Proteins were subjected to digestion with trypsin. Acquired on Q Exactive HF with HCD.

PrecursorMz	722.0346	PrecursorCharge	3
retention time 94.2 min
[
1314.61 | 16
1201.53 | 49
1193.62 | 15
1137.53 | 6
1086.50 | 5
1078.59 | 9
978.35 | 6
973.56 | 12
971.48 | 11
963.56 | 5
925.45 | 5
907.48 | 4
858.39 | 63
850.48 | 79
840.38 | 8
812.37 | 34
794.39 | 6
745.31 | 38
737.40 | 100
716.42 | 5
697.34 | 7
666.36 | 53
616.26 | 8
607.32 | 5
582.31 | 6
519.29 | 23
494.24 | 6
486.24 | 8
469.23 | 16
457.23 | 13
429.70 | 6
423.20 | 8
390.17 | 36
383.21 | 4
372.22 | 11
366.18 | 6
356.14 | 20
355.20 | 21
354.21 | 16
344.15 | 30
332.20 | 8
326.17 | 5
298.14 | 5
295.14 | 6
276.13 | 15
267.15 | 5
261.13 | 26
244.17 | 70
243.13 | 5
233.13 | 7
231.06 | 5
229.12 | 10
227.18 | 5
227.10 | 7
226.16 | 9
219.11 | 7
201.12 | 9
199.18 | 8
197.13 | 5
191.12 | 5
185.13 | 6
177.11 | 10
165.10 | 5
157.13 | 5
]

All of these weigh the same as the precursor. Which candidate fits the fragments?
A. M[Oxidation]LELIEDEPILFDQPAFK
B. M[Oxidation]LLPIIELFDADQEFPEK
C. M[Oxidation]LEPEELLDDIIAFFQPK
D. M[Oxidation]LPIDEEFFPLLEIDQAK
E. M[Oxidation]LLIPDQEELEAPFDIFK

C fits best. How many b and y ions does each candidate match? 4 for A, 1 for B, 18 for C, 1 for D and 1 for E.

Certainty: 98%
Peaks accounted for: int(IA-CO) at 157.13 | int(IA) at 185.13 | int(AF-CO) at 191.12 | b2-CH4SO+ at 197.13 | int(LL-CO) at 199.18 | int(LD-CO) at 201.12 | int(AF) at 219.11 | y2-H2O+ at 226.16 | int(EP) at 227.10 | int(LL) at 227.18 | int(LD) at 229.12 | int(DD) at 231.06 | a2+ at 233.13 | int(LE) at 243.13 | y2+ at 244.17 | b2+ at 261.13 | int(FF-CO) at 267.15 | int(FQ) at 276.13 | int(FF) at 295.14 | b3-CH4SO+ at 326.17 | int(IAF) at 332.20 | int(LDD) at 344.15 | y3-H2O+ at 354.21 | y3-NH3+ at 355.20 | int(EPE) at 356.14 | int(AFF) at 366.18 | y3+ at 372.22 | b3+ at 390.17 | int(FFQ) at 423.20 | int(LLDD) at 457.23 | int(LEPE) at 469.23 | int(AFFQ) at 494.24 | y4+ at 519.29 | int(PEELL) at 582.31 | b5+ at 616.26 | y5+ at 666.36 | int(PEELLD) at 697.34 | y6+ at 737.40 | b6+ at 745.31 | b7-CH4SO+ at 794.39 | b7-H2O+ at 840.38 | y7+ at 850.48 | b7+ at 858.39 | b8-CH4SO+ at 907.48 | y8+ at 963.56 | b8+ at 971.48 | y9+ at 1078.59 | b9+ at 1086.50 | b10-CH4SO+ at 1137.53 | y10+ at 1193.62 | b10+ at 1201.53 | b11+ at 1314.61